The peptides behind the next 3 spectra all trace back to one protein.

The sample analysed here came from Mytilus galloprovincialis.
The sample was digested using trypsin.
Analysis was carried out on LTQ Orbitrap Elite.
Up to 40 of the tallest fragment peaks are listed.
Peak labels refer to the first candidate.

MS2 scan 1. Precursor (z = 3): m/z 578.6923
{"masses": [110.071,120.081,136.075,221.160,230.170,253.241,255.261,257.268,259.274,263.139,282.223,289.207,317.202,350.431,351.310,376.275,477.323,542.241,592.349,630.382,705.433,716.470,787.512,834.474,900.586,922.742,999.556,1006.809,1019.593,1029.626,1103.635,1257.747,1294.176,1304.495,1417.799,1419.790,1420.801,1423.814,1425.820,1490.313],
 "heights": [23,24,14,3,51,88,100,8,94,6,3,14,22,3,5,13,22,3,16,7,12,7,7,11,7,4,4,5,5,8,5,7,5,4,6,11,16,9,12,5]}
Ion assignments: 376.275 [y1 +K(tmt)]; 477.323 [y2 +T]; 592.349 [y3 +D]; 705.433 [y4 +I]; 834.474 [y5 +E]; 716.470 [b2 +(tmt)-K(tmt)E]; 787.512 [b3 +A]; 900.586 [b4 +L]; 1029.626 [b5 +E]; 1257.747 [b7 +ID]; 230.170 [intact tag]
Top hit: (tmt)-K(tmt)EALEIDTK(tmt), probability 99%

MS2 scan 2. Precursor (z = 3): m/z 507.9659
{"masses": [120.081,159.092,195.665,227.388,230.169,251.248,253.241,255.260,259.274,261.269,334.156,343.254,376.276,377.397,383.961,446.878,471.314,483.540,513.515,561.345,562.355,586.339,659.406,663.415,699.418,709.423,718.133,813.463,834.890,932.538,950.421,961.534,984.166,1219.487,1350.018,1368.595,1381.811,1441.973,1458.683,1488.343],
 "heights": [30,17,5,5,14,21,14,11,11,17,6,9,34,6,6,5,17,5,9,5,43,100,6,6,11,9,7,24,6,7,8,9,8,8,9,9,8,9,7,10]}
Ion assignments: 376.276 [y1 +K(tmt)]; 562.355 [y2 +W]; 709.423 [y3 +F]; 343.254 [b1 +(tmt)-L]; 471.314 [b2 +Q]; 586.339 [b3 +D]; 699.418 [b4 +I]; 813.463 [b5 +N]; 334.156 [internal-FW]; 120.081 [imm(F)]; 159.092 [imm(W)]; 230.169 [intact tag]
Top hit: (tmt)-LQDINFWK(tmt), probability 99%

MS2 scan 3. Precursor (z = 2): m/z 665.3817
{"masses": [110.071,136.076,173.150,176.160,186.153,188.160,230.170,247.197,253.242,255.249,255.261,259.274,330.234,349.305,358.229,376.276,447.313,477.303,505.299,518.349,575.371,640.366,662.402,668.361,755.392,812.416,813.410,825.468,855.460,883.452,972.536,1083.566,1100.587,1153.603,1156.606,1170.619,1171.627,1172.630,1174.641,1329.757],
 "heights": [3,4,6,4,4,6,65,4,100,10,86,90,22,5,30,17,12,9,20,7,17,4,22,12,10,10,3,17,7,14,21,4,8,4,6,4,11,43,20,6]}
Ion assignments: 376.276 [y1 +K(tmt)]; 447.313 [y2 +A]; 518.349 [y3 +A]; 575.371 [y4 +G]; 662.402 [y5 +S]; 825.468 [y6 +Y]; 972.536 [y7 +F]; 358.229 [b1 +(tmt)-Q]; 505.299 [b2 +F]; 668.361 [b3 +Y]; 755.392 [b4 +S]; 812.416 [b5 +G]; 883.452 [b6 +A]; 330.234 [a1]; 477.303 [a2]; 640.366 [a3]; 855.460 [a6]; 1329.757 [precursor]; 136.076 [imm(Y)]; 230.170 [intact tag]
Top hit: (tmt)-QFYSGAAK(tmt), probability 99%

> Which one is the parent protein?
Tektin (MGAL_10B089700, A0A8B6FPY5).

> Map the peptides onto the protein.
LQDINFWK (109-116), KEALEIDTK (221-229), QFYSGAAK (241-248).

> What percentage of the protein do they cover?
In residues: 25 of 449, or 6%.